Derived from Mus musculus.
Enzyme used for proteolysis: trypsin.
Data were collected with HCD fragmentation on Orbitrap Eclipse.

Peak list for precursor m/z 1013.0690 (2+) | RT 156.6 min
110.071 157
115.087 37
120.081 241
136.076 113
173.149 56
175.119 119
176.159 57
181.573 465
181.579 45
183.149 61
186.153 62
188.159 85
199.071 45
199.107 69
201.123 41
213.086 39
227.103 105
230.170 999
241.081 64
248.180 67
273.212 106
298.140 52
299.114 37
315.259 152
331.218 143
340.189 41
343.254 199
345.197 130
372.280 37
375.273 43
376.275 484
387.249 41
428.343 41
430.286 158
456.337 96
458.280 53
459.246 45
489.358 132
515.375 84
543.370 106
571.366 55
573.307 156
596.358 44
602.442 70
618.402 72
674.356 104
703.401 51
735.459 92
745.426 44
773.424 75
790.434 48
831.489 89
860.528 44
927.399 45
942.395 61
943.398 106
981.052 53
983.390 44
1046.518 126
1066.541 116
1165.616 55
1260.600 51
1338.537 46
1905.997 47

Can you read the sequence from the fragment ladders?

The precursor is at m/z 1013.0690, its charge is 2+, and its neutral mass is 2024.123 Da.

Starting from water plus a proton (19.018), the y series reads from the C-terminus:
y1 376.275: +357.257 = K(+229.16)
y2 489.358: +113.083 = L/I
y3 618.402: +129.044 = E
y5 860.528: +242.126 = maybe E + L/I; order not shown
Mass difference, last y ion to MH+: 1164.60 = an unassigned stretch

Here is the b series, read from the N-terminus and starting from a proton (1.007):
b1 331.218: +330.211 = T with the terminal +229.16
b2 430.286: +99.068 = V
b3 543.370: +113.084 = L/I
b4 703.401: +160.031 = C(+57.02)
b5 790.434: +87.033 = S
b7 1066.541: +276.107 = maybe E + F; order not shown
b8 1165.616: +99.075 = V

So far the sequence reads (+229.16)-TVLC(+57.02)S<gap 276.107>V<gap 242.126>ELK(+229.16), with masses in place of the unread parts. Mass does not tell L from I, so L stands for either.

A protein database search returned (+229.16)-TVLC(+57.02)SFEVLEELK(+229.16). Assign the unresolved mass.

The gap of 276.107 is FE, calculated 276.111.
The gap of 242.126 is LE, calculated 242.127.
The whole peptide comes to 2024.127 Da, against 2024.123 measured.

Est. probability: 99%
Identified fragments:
ion	m/z
immonium F	120.081
intact tag	230.170
b1	331.218
y1	376.275
b2	430.286
y2	489.358
a3	515.375
b3	543.370
y3	618.402
b4	703.401
b5	790.434
y5	860.528
b7	1066.541
b8	1165.616